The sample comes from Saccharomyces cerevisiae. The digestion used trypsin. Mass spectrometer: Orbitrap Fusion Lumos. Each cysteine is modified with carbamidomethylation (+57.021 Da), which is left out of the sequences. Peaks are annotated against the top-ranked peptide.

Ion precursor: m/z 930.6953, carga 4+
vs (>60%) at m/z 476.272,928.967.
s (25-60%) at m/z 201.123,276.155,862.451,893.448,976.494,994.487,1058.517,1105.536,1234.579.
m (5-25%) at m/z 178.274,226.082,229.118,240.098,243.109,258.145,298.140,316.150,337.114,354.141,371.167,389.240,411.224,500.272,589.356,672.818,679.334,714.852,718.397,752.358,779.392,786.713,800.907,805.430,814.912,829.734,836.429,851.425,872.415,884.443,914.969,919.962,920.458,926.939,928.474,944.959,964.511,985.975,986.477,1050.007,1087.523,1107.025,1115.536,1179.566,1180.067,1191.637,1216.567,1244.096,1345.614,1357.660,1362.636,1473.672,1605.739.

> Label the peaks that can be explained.
ion	m/z
y2 +EK	276.155
y3 +I	389.240
y4 +S	476.272
y5 +I	589.356
y6 +E	718.397
y7 +S	805.430
y8 +G	862.451
y9 +N	976.494
y10 +E	1105.536
y11 +E	1234.579
y12 +Q	1362.636
b2 +DI	229.118
b3 +S	316.150
b5 +IA	500.272
b7 +N(+0.98)H	752.358
b8 +V	851.425
b9 +I	964.511
b11 +NI	1191.637
b15²⁺	800.907
b16²⁺ +A	836.429
b17²⁺ +N	893.448
b18²⁺ +A	928.967
b19²⁺ +M	994.487
b20²⁺ +Q	1058.517
b21²⁺ +N	1115.536
b22²⁺ +Q	1179.566
b22³⁺	786.713
b24³⁺ +QE	872.415
y2-H2O	258.145
y10-H2O	1087.523
y11-H2O	1216.567
y12-NH3	1345.614
y12-H2O²⁺	672.818
y13-NH3	1473.672
b3-H2O	298.140
b4-H2O	411.224
b17-H2O²⁺	884.443
b18-H2O²⁺	919.962
b18-NH3²⁺	920.458
b19-NH3²⁺	985.975
b20-NH3²⁺	1050.007
b21-NH3²⁺	1107.025
a2	201.123
internal QN	243.109
internal QNQ	371.167
b19-NH3²⁺ 13C	986.477
b22²⁺ 13C	1180.067

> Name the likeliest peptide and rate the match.
DISIAN(+0.98)HVINIHTGNANAMQNQQEENGSEISIEK
Reliability: 95%